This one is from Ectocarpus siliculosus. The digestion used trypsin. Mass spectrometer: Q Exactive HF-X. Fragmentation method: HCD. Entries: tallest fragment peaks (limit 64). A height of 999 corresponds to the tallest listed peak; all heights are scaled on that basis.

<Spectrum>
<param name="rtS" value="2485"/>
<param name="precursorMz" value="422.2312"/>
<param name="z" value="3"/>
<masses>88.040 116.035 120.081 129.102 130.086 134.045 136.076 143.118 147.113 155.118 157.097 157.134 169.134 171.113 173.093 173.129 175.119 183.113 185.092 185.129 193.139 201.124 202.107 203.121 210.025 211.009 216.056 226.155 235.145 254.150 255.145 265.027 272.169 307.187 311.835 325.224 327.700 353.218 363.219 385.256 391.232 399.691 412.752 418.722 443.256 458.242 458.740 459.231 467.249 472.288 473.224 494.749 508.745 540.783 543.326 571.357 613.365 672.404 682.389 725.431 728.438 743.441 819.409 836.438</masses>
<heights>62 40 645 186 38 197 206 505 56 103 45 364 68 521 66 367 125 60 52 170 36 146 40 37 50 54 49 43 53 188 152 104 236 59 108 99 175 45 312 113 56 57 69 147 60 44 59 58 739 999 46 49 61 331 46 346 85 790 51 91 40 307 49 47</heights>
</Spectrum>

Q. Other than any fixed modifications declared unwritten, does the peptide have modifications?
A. No modifications to list.

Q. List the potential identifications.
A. ALFPSTYGRPR
P(correct): 0.99

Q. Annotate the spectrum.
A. 120.08 immonium F | 136.08 immonium Y | 157.13 a2 | 175.12 y1 | 185.13 b2 | 255.15 y2-17 | 272.17 y2 | 311.84 y8^3+ | 418.72 y7^2+ | 458.24 y8-18^2+ | 458.74 y8-17^2+ | 467.25 y8^2+ | 540.78 y9^2+ | 819.41 b8-18 | 836.44 y7
Further peaks fit a co-eluting peptide: VATVSLPR (2+), giving 171.11 b2 | 385.26 y3 | 472.29 y4 | 571.36 y5 | 672.40 y6 | 743.44 y7